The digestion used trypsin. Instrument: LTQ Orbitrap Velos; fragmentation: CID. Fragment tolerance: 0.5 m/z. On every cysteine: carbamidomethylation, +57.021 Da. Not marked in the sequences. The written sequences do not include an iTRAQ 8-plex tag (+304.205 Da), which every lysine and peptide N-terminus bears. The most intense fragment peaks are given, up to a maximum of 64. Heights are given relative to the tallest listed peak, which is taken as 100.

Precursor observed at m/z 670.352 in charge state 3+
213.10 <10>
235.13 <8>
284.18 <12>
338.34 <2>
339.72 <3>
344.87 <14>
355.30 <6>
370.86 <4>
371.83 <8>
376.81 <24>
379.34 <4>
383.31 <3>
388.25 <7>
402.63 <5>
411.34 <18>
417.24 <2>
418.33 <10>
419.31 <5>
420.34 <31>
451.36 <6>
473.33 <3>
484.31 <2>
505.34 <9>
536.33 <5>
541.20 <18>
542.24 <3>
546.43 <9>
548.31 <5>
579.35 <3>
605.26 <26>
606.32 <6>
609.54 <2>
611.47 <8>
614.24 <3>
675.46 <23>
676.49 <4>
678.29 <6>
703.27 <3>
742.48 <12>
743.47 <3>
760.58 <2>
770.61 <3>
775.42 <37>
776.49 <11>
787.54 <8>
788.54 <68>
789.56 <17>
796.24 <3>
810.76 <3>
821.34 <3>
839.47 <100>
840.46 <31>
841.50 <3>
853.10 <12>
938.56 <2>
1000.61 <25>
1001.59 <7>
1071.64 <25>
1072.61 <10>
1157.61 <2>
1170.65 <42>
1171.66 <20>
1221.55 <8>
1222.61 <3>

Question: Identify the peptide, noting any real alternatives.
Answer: LQELPDAVPHGEM(ox)PR
P(correct): 0.99

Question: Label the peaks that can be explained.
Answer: 839.47: y7, 788.54: b4, 1170.65: b8, 840.46: y7 M+1, 420.34: y7^2, 605.26: y5, 1071.64: b7, 1000.61: b6, 675.46: b3, 1171.66: b8 M+1, 411.34: y7-H2O^2, 789.56: b4 M+1, 742.48: y6, 418.33: b1, 1072.61: b7 M+1, 505.34: y9^2, 546.43: b2, 371.83: y6^2, 1221.55: y11, 611.47: y11^2, 1001.59: b6 M+1, 606.32: y5 M+1, 536.33: b7^2, 548.31: y4, 676.49: b3 M+1, 1222.61: y11 M+1, 743.47: y6 M+1, 770.61: b4-H2O, 938.56: y8, 760.58: a4

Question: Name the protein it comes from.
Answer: DNA replication licensing factor MCM5 (Mcm5, A0ABK0M285, Rattus norvegicus), residues 229 to 243.